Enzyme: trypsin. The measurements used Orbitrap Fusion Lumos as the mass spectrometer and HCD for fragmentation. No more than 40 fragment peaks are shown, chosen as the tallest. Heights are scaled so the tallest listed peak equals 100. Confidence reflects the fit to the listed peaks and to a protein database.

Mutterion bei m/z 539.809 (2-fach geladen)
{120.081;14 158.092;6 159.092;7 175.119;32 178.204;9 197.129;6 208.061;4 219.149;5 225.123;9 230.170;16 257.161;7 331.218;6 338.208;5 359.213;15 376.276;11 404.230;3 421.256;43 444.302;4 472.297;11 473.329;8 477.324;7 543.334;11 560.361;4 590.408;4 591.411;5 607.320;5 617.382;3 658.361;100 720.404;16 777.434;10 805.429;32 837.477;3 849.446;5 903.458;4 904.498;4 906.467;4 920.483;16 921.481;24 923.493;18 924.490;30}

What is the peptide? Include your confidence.
[TMT6plex]-ELADFVR
Probability correct: 99%

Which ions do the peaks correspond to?
175.119 y1, 421.256 y3, 607.320 y5, 720.404 y6, 359.213 b1, 472.297 b2, 543.334 b3, 658.361 b4, 805.429 b5, 904.498 b6, 158.092 y1-17, 257.161 y2-17, 404.230 y3-17, 331.218 a1, 444.302 a2, 777.434 a5, 120.081 imm. F, 230.170 tag ion